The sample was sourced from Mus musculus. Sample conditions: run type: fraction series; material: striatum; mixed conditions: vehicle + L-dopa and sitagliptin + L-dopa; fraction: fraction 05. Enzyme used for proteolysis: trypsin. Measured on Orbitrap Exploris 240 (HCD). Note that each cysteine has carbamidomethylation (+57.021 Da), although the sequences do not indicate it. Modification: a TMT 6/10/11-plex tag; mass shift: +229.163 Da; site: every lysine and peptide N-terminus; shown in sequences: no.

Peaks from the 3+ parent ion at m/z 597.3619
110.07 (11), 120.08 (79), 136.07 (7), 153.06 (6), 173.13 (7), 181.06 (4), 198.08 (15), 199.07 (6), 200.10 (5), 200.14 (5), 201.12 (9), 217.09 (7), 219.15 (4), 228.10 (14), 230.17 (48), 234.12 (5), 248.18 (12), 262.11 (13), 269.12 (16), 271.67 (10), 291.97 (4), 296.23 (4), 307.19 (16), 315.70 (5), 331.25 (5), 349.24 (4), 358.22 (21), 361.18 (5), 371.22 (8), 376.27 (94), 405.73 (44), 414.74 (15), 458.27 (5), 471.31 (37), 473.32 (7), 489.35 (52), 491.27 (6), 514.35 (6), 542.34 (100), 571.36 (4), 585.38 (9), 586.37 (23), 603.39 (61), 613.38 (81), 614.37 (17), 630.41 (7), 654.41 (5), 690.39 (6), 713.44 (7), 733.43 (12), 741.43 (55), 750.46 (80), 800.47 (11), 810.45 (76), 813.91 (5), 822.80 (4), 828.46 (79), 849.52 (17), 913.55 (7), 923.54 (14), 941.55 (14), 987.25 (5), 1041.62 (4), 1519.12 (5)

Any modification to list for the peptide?
No.

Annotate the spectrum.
{"y1": 376.27, "y2": 489.35, "y3": 603.39, "y4": 750.46, "y5": 849.52, "b1": 358.22, "b2": 471.31, "b3": 542.34, "b4": 613.38, "b5": 741.43, "b6": 828.46, "b7": 941.55, "y3-H2O": 585.38, "y3-NH3": 586.37, "y4-NH3": 733.43, "b6-H2O": 810.45, "b7-H2O": 923.54, "a3": 514.35, "a5": 713.44, "a6": 800.47, "a7": 913.55, "internal-SL-CO": 173.13, "internal-AQ": 200.10, "internal-SL": 201.12, "internal-FN-CO": 234.12, "internal-FN": 262.11, "internal-VFN": 361.18, "immonium F": 120.08, "whole tag": 230.17}

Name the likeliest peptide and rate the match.
QLAAQSLVFNLK
Assignment confidence: secure, 99%
Competing matches: -

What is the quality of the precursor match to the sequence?
Calculated m/z 597.3695 implies an error of -12.8 ppm.

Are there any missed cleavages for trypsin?
No missed sites.

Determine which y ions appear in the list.
y1, y2, y3, y4 and y5.